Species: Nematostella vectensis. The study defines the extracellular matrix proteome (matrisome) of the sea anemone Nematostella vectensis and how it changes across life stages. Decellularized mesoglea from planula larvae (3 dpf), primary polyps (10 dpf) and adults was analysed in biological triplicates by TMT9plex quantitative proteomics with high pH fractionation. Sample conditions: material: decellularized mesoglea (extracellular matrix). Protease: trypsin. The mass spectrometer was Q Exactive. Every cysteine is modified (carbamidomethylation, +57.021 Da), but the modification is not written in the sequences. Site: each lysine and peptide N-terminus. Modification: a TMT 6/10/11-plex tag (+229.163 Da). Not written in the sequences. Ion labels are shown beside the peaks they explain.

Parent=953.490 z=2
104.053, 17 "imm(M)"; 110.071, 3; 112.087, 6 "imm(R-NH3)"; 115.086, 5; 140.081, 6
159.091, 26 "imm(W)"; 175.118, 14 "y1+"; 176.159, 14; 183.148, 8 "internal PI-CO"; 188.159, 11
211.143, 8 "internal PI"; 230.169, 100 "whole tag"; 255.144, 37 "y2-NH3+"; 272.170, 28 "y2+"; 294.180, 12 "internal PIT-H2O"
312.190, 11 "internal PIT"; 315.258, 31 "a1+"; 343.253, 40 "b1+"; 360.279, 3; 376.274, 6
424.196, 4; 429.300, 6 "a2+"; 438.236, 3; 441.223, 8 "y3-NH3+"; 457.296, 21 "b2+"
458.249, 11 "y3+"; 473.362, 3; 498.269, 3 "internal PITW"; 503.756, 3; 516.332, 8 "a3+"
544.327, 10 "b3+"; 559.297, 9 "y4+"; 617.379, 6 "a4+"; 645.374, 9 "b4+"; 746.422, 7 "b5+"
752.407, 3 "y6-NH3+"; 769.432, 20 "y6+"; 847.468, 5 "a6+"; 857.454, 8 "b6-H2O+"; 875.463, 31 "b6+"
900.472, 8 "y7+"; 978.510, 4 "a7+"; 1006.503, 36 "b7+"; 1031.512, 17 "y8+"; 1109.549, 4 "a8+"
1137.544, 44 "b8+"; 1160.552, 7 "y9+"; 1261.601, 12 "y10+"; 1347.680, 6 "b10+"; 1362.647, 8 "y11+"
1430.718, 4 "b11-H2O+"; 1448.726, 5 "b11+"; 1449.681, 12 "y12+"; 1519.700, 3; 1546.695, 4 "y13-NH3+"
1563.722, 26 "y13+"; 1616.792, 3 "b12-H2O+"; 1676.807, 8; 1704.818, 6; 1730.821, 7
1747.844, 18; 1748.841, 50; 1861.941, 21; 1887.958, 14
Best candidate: LNSTTEMMPITWPR - 0.99
Molecular formula: C81[13C]4H137N20[15N]O24S2 | Matched intensity: 79% | Backbone bonds with an ion: 12 of 13 | Residues whose order the peaks leave open: P9-I10